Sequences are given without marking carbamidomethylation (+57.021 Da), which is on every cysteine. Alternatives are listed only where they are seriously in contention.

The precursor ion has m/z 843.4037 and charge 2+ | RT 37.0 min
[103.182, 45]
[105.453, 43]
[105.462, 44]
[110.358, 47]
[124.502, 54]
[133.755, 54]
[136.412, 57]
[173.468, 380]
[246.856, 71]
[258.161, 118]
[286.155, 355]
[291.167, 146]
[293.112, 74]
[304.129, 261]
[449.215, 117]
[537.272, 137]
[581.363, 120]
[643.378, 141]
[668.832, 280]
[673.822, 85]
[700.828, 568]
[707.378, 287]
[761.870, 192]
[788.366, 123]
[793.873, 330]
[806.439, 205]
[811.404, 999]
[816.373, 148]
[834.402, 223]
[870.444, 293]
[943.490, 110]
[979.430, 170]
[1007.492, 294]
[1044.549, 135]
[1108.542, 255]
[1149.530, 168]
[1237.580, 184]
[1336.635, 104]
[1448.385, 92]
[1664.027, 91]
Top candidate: VWYETHYGIVM(ox)GSK - 99%
Mods: oxidation on M11
Formula: C78H112N18O22S
Share of listed intensity explained: 77%
From protein: 40S ribosomal protein S8 (rps8a, B6JZI0)
Species: Schizosaccharomyces japonicus
Neutral mass: 1684.793 Da
Stretches of unproven order: G8-I9, V10-M11, G12-K14
Fragment annotation:
- 811.404: precursor-64(2+)
- 700.828: y12(2+)
- 286.155: b2
- 793.873: y13(2+)
- 1007.492: y9
- 870.444: y8
- 707.378: y7
- 668.832: y12-64(2+)
- 1108.542: y10
- 834.402: precursor-18(2+)
- 806.439: y8-64
- 761.870: y13-64(2+)
- 1237.580: y11
- 979.430: b7
- 1149.530: b9
- 816.373: b6
- 291.167: y3
- 643.378: y7-64
- 537.272: y5
- 1044.549: y10-64
- 258.161: a2
- 449.215: b3
- 293.112: int. YE

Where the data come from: The sample under study is from Schizosaccharomyces japonicus. The study asks which proteins stably or transiently associate with the nuclear poly(A)-binding protein Pab2 in fission yeast Schizosaccharomyces japonicus, as part of work on Pab2's role in centromeric heterochromatin. Biotinylated proteins from a strain expressing Pab2-TurboID were compared with those from the untagged parental strain. Cells lysed in RIPA buffer; biotinylated proteins captured on streptavidin beads, trypsin-digested, desalted on SOLAµ plates; label-free nanoLC-MS/MS (Easy-nLC 1200, 60-min C18 gradient) on Orbitrap Fusion; MaxQuant search. Recorded for this sample: material: vegetative cells; genotype: parental strain (untagged); treatment: no bait (parental control); extract: streptavidin enrichment of biotinylated proteins. Proteins were subjected to digestion with trypsin. Acquisition: HCD on Orbitrap Fusion.